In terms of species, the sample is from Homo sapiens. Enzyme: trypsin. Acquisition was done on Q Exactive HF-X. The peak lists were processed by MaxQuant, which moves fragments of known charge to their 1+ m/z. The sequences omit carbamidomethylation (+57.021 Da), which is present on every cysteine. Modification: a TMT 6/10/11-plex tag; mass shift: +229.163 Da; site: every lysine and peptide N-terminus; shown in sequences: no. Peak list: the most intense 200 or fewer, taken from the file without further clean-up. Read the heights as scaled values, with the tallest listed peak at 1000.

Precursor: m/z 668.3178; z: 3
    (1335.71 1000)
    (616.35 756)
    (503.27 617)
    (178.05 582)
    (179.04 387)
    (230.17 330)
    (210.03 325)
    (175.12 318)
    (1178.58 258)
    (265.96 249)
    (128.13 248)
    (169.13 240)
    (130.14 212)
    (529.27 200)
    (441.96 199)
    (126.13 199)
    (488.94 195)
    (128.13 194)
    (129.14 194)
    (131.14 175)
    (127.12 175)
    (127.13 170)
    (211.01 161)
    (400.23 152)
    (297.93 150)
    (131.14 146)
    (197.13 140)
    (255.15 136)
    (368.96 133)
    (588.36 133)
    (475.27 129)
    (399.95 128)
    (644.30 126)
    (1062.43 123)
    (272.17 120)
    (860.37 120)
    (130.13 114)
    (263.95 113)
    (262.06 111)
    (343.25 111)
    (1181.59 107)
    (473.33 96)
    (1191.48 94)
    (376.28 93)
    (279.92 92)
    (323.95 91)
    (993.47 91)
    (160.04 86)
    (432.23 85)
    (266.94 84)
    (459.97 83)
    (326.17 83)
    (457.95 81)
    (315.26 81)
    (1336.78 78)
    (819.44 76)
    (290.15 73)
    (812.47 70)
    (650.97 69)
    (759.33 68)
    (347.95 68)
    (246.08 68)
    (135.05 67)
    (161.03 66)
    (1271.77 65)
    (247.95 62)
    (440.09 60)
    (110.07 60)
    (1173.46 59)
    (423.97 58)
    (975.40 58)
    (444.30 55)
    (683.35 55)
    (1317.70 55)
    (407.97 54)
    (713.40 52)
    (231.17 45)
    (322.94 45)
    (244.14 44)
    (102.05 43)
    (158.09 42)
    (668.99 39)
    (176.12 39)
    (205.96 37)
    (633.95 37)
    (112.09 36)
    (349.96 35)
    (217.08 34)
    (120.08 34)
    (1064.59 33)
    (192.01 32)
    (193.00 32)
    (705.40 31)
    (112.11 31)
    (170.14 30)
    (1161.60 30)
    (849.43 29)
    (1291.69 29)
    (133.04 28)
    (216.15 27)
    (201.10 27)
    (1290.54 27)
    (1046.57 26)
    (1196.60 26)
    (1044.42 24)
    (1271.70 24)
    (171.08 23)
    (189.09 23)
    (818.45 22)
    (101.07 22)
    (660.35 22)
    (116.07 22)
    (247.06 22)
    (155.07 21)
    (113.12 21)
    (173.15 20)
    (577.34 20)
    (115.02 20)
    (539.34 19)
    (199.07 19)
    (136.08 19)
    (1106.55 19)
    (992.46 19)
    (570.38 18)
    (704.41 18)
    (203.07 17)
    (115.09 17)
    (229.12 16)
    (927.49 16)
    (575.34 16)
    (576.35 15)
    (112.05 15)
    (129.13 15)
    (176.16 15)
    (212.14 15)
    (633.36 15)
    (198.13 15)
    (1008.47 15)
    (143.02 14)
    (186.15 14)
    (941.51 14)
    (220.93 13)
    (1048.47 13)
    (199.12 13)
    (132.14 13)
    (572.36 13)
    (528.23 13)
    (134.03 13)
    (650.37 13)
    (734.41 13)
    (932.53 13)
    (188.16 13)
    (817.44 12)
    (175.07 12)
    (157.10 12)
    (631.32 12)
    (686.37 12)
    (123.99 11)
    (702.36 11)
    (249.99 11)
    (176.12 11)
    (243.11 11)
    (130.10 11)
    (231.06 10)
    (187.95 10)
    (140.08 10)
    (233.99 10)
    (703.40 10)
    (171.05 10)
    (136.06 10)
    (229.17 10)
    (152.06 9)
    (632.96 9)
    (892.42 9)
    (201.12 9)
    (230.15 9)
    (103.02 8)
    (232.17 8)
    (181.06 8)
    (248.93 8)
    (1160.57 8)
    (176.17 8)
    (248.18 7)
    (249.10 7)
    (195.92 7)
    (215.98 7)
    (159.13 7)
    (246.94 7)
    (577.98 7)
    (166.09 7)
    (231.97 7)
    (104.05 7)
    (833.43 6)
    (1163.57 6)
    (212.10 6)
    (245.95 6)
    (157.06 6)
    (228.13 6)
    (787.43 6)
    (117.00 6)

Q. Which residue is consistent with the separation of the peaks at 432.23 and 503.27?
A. gap=71.04; residue=alanine (A); residue mass=71.04

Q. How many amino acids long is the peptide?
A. It contains 17 residues.

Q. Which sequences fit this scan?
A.
1. DSAIPVESDTDDEGAPR - confident

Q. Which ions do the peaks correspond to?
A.
y1	175.12
y2	272.17
y4	400.23
y5	529.27
y6	644.30
y7	759.33
y8	860.37
y9	975.40
y10	1062.43
y11	1191.48
y12	1290.54
b2	432.23
b3	503.27
b4	616.35
b5	713.40
b6	812.47
b7	941.51
y1-17	158.09
y2-17	255.15
y10-18	1044.42
y11-18	1173.46
a3	475.27
a4	588.36
int(PVE)	326.17
int(PVESD)	528.23
imm(E)	102.05
imm(R-17)	112.09
whole tag	230.17
tag reporter	126.13
tag reporter	127.12
tag reporter	127.13
tag reporter	128.13
tag reporter	128.13
tag reporter	129.13
tag reporter	129.14
tag reporter	130.13
tag reporter	130.14
tag reporter	131.14
tag reporter	131.14
tag reporter 13C	132.14
y1 13C	176.12
whole tag 13C	231.17
whole tag 13C2	232.17

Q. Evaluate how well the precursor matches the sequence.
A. m/z (calc) = 668.3183; error = -0.7 ppm.